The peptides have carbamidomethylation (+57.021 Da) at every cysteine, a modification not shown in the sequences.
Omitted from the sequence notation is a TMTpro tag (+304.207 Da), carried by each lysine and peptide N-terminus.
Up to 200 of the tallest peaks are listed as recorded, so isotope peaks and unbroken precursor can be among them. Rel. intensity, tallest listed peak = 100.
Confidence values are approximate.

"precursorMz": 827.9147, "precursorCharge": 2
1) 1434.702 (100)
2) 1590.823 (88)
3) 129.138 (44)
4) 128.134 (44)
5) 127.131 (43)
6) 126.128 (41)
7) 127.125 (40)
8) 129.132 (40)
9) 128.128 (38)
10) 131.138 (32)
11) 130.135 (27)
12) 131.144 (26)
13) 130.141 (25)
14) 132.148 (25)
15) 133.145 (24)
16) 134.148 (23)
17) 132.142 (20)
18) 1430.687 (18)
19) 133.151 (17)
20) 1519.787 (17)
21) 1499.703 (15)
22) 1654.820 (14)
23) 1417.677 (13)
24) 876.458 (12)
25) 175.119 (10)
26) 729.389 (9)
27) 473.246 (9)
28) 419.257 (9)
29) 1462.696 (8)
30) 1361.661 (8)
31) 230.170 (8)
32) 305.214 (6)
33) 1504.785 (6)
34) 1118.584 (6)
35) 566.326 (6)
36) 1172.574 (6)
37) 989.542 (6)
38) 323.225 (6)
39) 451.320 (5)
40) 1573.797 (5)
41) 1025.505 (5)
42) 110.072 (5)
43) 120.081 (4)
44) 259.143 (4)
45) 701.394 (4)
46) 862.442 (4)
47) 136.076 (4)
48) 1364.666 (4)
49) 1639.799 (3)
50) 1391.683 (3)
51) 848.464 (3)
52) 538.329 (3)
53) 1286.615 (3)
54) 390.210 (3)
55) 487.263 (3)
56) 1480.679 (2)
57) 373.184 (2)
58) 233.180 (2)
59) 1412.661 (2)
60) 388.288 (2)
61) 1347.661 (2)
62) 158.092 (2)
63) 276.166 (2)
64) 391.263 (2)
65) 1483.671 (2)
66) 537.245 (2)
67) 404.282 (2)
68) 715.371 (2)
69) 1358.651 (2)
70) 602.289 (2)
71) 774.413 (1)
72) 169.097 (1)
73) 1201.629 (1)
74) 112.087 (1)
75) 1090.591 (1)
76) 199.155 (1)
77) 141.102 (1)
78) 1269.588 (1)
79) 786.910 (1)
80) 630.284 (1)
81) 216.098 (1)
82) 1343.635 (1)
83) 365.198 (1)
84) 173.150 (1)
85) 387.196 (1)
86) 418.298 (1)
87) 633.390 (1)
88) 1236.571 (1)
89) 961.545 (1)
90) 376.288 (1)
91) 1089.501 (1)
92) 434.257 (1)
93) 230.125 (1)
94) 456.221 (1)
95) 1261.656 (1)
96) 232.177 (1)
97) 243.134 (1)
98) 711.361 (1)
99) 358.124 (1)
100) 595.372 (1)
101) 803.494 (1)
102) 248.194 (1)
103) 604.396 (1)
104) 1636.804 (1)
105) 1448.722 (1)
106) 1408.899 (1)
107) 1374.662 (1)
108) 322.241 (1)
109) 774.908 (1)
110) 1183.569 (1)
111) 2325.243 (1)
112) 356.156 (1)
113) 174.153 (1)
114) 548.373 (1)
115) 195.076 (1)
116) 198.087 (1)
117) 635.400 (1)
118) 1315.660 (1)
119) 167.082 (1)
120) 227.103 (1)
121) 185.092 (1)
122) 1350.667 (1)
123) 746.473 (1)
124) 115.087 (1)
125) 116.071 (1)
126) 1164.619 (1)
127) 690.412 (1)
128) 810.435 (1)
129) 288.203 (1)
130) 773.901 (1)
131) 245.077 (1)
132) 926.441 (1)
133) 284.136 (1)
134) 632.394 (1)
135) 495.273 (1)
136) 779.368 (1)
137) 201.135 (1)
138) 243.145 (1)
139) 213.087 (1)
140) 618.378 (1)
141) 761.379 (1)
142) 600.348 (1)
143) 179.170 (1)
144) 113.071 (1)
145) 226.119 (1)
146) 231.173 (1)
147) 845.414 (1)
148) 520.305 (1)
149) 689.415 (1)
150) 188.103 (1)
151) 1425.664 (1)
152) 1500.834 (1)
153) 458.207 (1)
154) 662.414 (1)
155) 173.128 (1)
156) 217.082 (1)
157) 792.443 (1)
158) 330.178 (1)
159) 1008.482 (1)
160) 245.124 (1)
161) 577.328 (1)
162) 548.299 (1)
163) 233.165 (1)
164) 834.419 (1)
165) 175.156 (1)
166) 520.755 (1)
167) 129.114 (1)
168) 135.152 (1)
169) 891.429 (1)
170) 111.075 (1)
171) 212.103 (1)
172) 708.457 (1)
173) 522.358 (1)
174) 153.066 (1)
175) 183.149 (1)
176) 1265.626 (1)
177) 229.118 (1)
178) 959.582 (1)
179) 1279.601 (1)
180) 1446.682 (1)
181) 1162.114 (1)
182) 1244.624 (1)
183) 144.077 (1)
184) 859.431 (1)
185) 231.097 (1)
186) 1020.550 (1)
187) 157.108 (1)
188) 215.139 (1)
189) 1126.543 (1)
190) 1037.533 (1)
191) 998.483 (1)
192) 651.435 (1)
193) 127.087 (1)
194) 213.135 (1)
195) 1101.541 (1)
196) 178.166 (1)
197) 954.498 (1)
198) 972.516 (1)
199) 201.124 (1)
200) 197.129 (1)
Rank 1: NFYFLEM(+15.99)NTR (99%)
Formula: C69[13C]7H112N16[15N]2O21S
Theoretical neutral mass: 1653.8146 Da
Precursor mass error: +0.2 ppm
Share of listed intensity explained: 64%
Bonds covered: 9 of 9
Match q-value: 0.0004
Source protein: Propionyl-CoA carboxylase alpha chain, mitochondrial-like (LOC103048540, A0A9F2R0H1)
Measured neutral mass: 1653.815 Da
Fragment annotation:
m/z 129.138: reporter
m/z 128.134: reporter
m/z 127.131: reporter
m/z 126.128: reporter
m/z 127.125: reporter
m/z 129.132: reporter
m/z 128.128: reporter
m/z 131.138: reporter
m/z 130.135: reporter
m/z 131.144: reporter
m/z 130.141: reporter
m/z 132.148: reporter
m/z 133.145: reporter
m/z 134.148: reporter
m/z 132.142: reporter
m/z 133.151: reporter
m/z 1654.820: prec+
m/z 876.458: b4+
m/z 175.119: y1+
m/z 729.389: b3+
m/z 473.246: y4-CH4SO+
m/z 419.257: b1+
m/z 1462.696: b9-H2O+
m/z 1361.661: b8-H2O+
m/z 305.214: intact tag
m/z 1118.584: b6+
m/z 566.326: b2+
m/z 1172.574: y9-CH4SO+
m/z 989.542: b5+
m/z 1025.505: y8-CH4SO+
m/z 120.081: immonium F
m/z 259.143: y2-NH3+
m/z 701.394: a3+
m/z 862.442: y7-CH4SO+
m/z 136.076: immonium Y
m/z 848.464: a4+
m/z 538.329: a2+
m/z 390.210: y3+
m/z 373.184: y3-NH3+
m/z 158.092: y1-NH3+
m/z 276.166: y2+
m/z 391.263: a1+
m/z 537.245: y4+
m/z 715.371: y6-CH4SO+
m/z 602.289: y5-CH4SO+
m/z 1201.629: b7-CH4SO+
m/z 112.087: immonium R-NH3
m/z 1090.591: a6+
m/z 1236.571: y9+
m/z 961.545: a5+
m/z 1089.501: y8+
m/z 1315.660: b8-CH4SO+
m/z 926.441: y7+
m/z 779.368: y6+
m/z 458.207: int FYF
m/z 129.114: immonium R
m/z 135.152: reporter
m/z 1265.626: b7+
m/z 859.431: b4-NH3+
m/z 157.108: y1-H2O+
m/z 972.516: b5-NH3+

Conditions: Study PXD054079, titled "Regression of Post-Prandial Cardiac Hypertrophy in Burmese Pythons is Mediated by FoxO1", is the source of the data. Organism: Python bivittatus. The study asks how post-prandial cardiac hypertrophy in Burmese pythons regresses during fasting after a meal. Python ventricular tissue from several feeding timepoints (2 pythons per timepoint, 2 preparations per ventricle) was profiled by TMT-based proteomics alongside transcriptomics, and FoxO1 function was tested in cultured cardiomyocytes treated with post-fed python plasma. Sample conditions: material: heart ventricle tissue; mixed: pooled feeding timepoints (TMT multiplex). Proteins were cut into peptides with trypsin. Note that the instrument was Q Exactive HF-X. Peaks come from MaxQuant's processed lists, in which most multiply charged fragments are given as 1+.